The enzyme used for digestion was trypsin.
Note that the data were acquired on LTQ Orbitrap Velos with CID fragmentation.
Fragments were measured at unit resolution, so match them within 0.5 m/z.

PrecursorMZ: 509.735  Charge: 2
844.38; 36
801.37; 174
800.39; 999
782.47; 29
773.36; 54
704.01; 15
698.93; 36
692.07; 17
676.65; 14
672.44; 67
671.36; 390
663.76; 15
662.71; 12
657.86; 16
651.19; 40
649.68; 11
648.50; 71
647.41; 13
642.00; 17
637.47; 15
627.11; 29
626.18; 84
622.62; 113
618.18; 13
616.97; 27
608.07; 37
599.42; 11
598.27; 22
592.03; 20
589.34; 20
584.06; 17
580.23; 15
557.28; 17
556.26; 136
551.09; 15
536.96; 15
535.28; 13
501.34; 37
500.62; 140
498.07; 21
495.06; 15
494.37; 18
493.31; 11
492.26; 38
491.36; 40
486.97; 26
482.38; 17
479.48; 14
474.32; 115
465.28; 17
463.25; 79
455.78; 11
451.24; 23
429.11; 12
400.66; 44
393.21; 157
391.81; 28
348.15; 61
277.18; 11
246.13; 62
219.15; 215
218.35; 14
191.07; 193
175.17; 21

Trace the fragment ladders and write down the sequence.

Taking the precursor at m/z 509.735 with its charge of 2+, we get a neutral mass of 1017.455 Da.

Beginning at water plus a proton (19.018), read the y ions from the C-terminus:
y1 175.17: +156.15 = R
y2 246.13: +70.96 = A
y3 393.21: +147.08 = F
y4 556.26: +163.05 = Y
y5 671.36: +115.10 = D
y6 800.39: +129.03 = E
Taking the last y ion from MH+ leaves 218.07 = a gap consistent with A + F, or A + M(+15.99), or C + D, or M + S

Starting from a proton (1.007), the b series reads from the N-terminus:
b2 219.15: +218.14 = a gap consistent with A + F, or A + M(+15.99), or C + D, or M + S
b3 348.15: +129.00 = E
b4 463.25: +115.10 = D
b5 626.18: +162.93 = Y
b6 773.36: +147.18 = F
b7 844.38: +71.02 = A
The gap from the last b ion to the whole peptide (MH+, less water) is 156.07, which corresponds to R

So far the sequence reads (218.14 Da)EDYFAR, with masses in place of the unread parts.

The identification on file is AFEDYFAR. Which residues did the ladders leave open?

AF accounts for the 218.14 gap (calc. 218.106).
Peptide mass: 1017.456 Da (calculated).

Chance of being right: 0.99
Peak assignments:
800.39 y6
671.36 y5
219.15 b2
191.07 a2
801.37 y6 isotope
393.21 y3
500.62 prec-H2O^2
556.26 y4
474.32 y7^2
626.18 b5
463.25 b4
672.44 y5 isotope
246.13 y2
348.15 b3
773.36 b6
400.66 y6^2
844.38 b7
782.47 y6-H2O
627.11 b5 isotope
598.27 a5
175.17 y1
557.28 y4 isotope